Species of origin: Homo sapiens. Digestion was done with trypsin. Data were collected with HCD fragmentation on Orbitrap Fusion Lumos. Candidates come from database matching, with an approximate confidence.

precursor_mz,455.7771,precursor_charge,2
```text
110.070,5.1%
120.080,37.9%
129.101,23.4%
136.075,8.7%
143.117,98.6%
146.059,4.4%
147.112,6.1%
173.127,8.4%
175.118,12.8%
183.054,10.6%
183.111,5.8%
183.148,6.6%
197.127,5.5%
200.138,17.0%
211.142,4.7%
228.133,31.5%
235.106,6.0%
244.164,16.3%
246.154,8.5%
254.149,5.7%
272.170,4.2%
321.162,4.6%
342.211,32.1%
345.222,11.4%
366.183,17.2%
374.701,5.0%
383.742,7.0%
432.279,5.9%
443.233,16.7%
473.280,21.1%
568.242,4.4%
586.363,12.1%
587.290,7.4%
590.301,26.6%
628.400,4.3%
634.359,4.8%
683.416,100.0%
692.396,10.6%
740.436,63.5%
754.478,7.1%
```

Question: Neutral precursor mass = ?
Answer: Neutral mass = 2 × (m/z − 1.00728) = 909.540 Da.

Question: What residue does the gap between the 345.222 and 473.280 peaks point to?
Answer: That is a gap of 128.058, so it matches glutamine (Q) (residue mass 128.059).

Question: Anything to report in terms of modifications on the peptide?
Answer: Yes, as follows: carbamidomethylation on the N-terminus.

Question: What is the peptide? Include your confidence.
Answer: (cam)-LGPLQVAR (85%)

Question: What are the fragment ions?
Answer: 143.117 (a1), 175.118 (y1), 183.148 (internal PL-CO), 200.138 (a2), 211.142 (internal PL), 228.133 (b2), 246.154 (y2), 342.211 (y6 2+), 345.222 (y3), 473.280 (y4), 586.363 (y5), 683.416 (y6), 740.436 (y7)